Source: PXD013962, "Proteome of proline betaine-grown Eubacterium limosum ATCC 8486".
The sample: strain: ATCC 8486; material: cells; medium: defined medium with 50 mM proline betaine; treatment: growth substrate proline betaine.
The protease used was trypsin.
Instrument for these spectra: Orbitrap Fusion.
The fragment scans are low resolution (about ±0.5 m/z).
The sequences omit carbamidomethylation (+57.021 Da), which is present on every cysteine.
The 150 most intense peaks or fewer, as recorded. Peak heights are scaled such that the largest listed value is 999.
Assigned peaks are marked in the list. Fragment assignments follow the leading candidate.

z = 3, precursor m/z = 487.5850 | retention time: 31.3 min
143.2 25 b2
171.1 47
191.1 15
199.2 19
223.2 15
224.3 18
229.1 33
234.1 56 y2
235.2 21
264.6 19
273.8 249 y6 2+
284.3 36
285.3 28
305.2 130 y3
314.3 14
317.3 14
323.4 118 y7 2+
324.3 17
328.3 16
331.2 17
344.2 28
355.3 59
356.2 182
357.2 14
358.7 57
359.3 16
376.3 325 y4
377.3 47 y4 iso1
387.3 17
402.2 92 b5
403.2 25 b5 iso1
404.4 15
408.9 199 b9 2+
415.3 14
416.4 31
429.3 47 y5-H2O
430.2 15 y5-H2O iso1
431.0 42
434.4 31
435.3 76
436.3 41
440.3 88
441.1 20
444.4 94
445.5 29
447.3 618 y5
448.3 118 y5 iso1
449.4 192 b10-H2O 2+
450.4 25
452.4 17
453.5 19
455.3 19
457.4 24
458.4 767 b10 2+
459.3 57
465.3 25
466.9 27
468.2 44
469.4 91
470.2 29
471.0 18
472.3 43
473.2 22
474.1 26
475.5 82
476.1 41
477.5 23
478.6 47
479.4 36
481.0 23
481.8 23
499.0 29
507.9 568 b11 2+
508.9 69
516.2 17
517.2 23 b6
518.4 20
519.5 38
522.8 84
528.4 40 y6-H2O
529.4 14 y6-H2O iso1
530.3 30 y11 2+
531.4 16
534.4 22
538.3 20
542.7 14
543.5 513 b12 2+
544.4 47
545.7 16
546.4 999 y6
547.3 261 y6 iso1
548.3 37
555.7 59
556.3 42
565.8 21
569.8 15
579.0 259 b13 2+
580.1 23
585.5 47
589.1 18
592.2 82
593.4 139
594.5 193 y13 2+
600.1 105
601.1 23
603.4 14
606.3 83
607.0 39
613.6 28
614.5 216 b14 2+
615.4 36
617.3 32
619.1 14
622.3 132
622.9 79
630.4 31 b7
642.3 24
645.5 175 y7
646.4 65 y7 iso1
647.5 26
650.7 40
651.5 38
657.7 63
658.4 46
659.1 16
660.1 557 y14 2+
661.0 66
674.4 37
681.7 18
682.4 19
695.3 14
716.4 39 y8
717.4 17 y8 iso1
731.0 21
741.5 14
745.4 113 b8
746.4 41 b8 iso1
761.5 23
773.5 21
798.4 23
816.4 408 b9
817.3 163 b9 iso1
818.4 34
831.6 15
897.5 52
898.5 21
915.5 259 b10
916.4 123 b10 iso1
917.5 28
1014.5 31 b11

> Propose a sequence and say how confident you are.
AAMGADLDAVVAAASK (confident)

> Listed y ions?
y2, y3, y4, y5, y6, y7, y8, y11, y13 and y14.

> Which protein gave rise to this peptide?
PTS-dependent dihydroxyacetone kinase, dihydroxyacetone-binding subunit DhaK (dhaK_4, A0A6N3ECA4), residues 170 to 185 (other genes whose proteins hold it: 1).

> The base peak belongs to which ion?
At m/z 546.4: y6, corresponding to the last 6 residues (VAAASK), charge 1+.